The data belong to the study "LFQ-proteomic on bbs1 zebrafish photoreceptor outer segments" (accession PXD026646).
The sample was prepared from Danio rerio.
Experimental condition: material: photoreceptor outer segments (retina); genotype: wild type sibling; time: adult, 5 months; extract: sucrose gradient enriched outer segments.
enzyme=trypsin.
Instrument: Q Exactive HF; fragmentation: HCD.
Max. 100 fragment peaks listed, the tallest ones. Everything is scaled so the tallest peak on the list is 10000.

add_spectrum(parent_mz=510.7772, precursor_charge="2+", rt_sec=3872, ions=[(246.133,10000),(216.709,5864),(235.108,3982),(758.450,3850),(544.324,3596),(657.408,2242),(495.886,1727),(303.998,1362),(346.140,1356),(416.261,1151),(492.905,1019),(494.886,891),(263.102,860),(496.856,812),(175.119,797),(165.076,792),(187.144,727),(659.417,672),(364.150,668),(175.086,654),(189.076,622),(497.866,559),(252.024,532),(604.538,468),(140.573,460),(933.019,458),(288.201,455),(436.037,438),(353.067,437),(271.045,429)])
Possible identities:
1) DFTLQQLR [almost certain, 99%]
Matched intensity: 40%
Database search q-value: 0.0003
Species: Danio rerio
Measured neutral mass: 1019.540 Da
Explained peaks: 175.119 (y1), 235.108 (a2), 263.102 (b2), 288.201 (y2), 346.140 (b3-H2O), 364.150 (b3), 416.261 (y3), 544.324 (y4), 657.408 (y5), 758.450 (y6)